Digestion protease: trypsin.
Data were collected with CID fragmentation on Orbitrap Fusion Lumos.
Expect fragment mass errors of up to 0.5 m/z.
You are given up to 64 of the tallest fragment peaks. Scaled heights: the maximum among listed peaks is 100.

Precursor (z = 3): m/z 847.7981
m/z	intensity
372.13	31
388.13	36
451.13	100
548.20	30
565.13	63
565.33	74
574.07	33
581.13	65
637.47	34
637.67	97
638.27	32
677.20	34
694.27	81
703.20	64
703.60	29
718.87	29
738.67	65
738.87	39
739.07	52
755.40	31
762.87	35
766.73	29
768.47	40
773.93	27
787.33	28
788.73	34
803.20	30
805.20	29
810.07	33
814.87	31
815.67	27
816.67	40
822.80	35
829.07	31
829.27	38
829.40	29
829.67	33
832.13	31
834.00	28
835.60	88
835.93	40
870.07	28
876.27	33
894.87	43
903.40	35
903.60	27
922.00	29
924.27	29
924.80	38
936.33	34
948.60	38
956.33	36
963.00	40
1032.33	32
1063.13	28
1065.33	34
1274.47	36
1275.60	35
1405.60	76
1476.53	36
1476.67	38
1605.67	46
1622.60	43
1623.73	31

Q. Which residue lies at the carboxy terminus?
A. K, that is, lysine.

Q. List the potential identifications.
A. (+304.21)-LIQLMEEIMAEK(+114.03)ENK(+304.21)
P(correct): 0.90

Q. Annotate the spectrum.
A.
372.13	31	unknown
388.13	36	unknown
451.13	100	y1
548.20	30	y2-NH3
565.13	63	unknown
565.33	74	y2
574.07	33	unknown
581.13	65	b7^2
637.47	34	unknown
637.67	97	b8^2
638.27	32	unknown
677.20	34	unknown
694.27	81	y3
703.20	64	b9^2
703.60	29	unknown
718.87	29	unknown
738.67	65	b10^2
738.87	39	unknown
739.07	52	unknown
755.40	31	y9^2
762.87	35	unknown
766.73	29	unknown
768.47	40	unknown
773.93	27	unknown
787.33	28	unknown
788.73	34	unknown
803.20	30	b11^2
805.20	29	unknown
810.07	33	unknown
814.87	31	unknown
815.67	27	unknown
816.67	40	unknown
822.80	35	unknown
829.07	31	unknown
829.27	38	unknown
829.40	29	unknown
829.67	33	unknown
832.13	31	unknown
834.00	28	unknown
835.60	88	unknown
835.93	40	unknown
870.07	28	unknown
876.27	33	unknown
894.87	43	unknown
903.40	35	b5
903.60	27	unknown
922.00	29	unknown
924.27	29	unknown
924.80	38	b12^2
936.33	34	y4
948.60	38	unknown
956.33	36	unknown
963.00	40	unknown
1032.33	32	unknown
1063.13	28	unknown
1065.33	34	y5
1274.47	36	unknown
1275.60	35	unknown
1405.60	76	b9
1476.53	36	unknown
1476.67	38	b10
1605.67	46	b11
1622.60	43	unknown
1623.73	31	unknown

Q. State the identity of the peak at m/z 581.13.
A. Identity of m/z 581.13: b7^2 - the first 7 residues (LIQLMEE), charge 2+.

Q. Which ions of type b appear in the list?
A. b5, b7, b8, b9, b10, b11 and b12.

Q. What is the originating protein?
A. Probable ATP-dependent RNA helicase DDX17 (DDX17, Q92841), residues 406 to 420.

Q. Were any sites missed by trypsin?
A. Missed sites: 0.